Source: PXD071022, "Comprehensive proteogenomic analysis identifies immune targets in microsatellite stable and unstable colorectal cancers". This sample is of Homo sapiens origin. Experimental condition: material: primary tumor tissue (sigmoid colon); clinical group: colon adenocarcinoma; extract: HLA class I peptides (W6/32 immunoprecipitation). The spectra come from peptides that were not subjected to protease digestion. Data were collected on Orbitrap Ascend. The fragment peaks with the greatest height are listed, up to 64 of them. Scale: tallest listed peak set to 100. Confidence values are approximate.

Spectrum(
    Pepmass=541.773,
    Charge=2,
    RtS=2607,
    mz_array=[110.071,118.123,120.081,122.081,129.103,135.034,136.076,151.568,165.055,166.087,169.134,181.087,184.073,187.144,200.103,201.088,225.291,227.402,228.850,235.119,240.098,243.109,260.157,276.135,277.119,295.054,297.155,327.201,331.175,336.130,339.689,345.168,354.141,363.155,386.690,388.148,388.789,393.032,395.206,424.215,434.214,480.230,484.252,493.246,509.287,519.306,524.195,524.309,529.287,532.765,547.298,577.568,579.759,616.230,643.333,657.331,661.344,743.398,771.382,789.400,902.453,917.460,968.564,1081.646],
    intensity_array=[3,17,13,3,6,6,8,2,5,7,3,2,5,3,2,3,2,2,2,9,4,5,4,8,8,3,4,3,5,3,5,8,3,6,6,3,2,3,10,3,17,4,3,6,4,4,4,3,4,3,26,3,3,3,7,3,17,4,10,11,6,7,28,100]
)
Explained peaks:
- y(1) +F, 166.087
- b(2) +HP, 235.119
- b(4) +QA, 434.214
- b(5) +I, 547.298
- b(6) +N, 661.344
- b(6)++, 331.175
- b(7) +Q, 789.400
- b(7)++, 395.206
- b(8) +Q, 917.460
- y(2)-H2O, 276.135
- y(2)-NH3, 277.119
- b(3)-H2O, 345.168
- b(5)-H2O, 529.287
- b(6)-H2O, 643.333
- b(7)-NH3++, 386.690
- a(5), 519.306
- precursor-H2O++, 532.765
- internal-PQA, 297.155
- internal-INQQ, 484.252
- imm(H), 110.071
- imm(F), 120.081
Suggested sequence: HPQAINQQF
ID confidence: high
Formula: C48H71N15O14; Share of listed intensity explained: 38%; Bond coverage: 6 of 8; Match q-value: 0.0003; Protein match: DNA-binding protein SATB2 (SATB2, Q9UPW6); Location: 331-339; Species: Homo sapiens; Measured neutral mass: 1081.531 Da; Residues the ladder does not order: H1-P2, Q3-A4